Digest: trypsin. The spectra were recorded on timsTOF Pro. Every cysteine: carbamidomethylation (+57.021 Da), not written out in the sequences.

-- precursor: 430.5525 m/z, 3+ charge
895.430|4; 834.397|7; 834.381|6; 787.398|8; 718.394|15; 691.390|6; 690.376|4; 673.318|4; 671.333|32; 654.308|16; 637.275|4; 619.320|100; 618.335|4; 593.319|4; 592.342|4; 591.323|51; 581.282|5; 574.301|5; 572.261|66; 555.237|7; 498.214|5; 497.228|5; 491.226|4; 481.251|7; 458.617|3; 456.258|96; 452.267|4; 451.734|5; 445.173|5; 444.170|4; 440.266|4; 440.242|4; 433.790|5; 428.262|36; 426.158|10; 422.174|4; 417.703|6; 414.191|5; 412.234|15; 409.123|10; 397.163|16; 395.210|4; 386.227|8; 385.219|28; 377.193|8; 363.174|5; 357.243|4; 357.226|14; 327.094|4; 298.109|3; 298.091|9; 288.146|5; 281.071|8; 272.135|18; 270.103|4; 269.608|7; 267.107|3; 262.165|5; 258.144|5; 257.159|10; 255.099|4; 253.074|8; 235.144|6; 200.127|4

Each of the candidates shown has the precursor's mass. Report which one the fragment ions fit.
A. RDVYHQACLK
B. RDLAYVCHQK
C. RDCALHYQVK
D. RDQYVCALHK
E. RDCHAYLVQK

B, peptide RDLAYVCHQK.

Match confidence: 99%
Annotated peaks:
ion	m/z
b5	619.320
b4	456.258
y4	572.261
a4	428.262
y5	671.333
b3	385.219
b2	272.135
y5-17	654.308
internal VCH	397.163
y3	412.234
b6	718.394
a3	357.226
internal CHQ	426.158
y4-17	555.237
y6	834.397
y6^2	417.703
y2-17	258.144
y3-17	395.210